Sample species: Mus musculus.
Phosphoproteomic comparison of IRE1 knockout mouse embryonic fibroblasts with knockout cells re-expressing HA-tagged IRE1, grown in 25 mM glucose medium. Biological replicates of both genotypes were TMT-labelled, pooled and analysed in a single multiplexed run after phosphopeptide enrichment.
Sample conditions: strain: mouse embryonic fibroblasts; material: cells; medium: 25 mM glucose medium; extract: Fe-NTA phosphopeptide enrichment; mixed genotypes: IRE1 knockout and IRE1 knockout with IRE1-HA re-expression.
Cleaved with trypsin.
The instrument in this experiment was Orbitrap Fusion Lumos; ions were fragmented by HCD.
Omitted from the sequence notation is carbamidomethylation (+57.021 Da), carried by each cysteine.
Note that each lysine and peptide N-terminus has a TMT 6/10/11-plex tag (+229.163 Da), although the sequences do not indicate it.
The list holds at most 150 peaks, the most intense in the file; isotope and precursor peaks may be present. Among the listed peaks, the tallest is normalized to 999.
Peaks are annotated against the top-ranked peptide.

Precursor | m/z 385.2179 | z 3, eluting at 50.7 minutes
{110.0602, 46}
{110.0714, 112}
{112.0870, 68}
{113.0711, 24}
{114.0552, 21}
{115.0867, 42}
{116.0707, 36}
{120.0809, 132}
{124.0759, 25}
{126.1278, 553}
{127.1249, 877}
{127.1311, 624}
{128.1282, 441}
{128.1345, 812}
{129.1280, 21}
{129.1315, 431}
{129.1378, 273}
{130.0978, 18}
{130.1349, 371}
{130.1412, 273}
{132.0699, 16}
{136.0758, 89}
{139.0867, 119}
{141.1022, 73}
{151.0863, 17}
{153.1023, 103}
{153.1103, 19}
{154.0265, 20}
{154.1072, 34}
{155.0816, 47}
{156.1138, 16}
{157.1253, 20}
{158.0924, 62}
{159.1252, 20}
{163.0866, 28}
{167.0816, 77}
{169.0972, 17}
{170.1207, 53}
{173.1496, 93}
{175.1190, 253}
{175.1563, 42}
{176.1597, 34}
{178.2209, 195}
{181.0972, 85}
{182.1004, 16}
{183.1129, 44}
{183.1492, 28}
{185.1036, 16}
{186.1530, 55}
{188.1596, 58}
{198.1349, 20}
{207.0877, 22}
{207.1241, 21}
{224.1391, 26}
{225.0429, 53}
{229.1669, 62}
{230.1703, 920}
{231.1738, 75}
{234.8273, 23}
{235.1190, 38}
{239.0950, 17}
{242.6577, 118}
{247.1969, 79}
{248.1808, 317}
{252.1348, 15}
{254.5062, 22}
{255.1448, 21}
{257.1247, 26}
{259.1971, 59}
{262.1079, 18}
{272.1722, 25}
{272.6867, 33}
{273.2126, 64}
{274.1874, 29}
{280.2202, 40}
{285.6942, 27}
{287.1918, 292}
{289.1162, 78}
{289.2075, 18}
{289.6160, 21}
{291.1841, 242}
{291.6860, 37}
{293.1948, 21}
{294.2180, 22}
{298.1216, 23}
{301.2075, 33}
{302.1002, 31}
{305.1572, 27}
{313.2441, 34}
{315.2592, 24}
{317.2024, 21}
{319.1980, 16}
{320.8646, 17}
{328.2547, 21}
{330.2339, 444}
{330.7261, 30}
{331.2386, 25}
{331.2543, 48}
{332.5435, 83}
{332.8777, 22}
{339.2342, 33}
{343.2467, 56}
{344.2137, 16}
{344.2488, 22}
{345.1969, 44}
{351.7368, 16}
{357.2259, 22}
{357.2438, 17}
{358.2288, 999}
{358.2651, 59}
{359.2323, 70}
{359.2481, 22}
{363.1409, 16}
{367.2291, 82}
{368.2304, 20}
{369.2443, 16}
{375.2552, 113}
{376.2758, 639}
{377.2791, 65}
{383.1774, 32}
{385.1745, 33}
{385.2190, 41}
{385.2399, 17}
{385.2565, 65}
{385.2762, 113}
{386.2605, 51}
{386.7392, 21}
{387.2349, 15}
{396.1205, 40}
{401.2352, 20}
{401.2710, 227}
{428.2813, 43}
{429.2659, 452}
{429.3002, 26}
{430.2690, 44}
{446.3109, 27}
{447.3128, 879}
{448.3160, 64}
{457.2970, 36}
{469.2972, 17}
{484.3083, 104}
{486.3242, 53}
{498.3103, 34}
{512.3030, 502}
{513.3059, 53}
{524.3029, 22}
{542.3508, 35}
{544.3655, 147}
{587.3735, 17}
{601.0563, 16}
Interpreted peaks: 376.2758 [y1], 447.3128 [y2], 544.3655 [y3], 272.6867 [y3 2+], 287.1918 [b1], 358.2288 [b2], 429.2659 [b3], 358.2651 [y1-H2O], 359.2481 [y1-NH3], 429.3002 [y2-H2O], 512.3030 [b4-H3PO4], 259.1971 [a1], 330.2339 [a2], 401.2710 [a3], 385.2190 [prec 3+], 141.1022 [int PA-CO], 169.0972 [int PA], 230.1703 [cleaved tag], 126.1278 [tag reporter], 127.1249 [tag reporter], 127.1311 [tag reporter], 128.1282 [tag reporter], 128.1345 [tag reporter], 129.1280 [tag reporter], 129.1315 [tag reporter], 129.1378 [tag reporter], 130.1349 [tag reporter], 130.1412 [tag reporter], 231.1738 [cleaved tag M+1], 331.2386 [a2 M+1], 359.2323 [b2 M+1], 377.2791 [y1 M+1], 430.2690 [b3 M+1], 448.3160 [y2 M+1], 513.3059 [b4-H3PO4 M+1]
Candidate: GAAT(ph)PAK
Est. probability: 0.99
Mods: phosphorylation on T4; Chemical formula: C42[13C]8H87N10[15N]2O16P; Calculated monoisotopic mass: 1152.6310 Da; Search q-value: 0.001; Source protein: Nucleolin (Ncl, P09405); Neutral mass: 1152.632 Da; Order taken from the database: none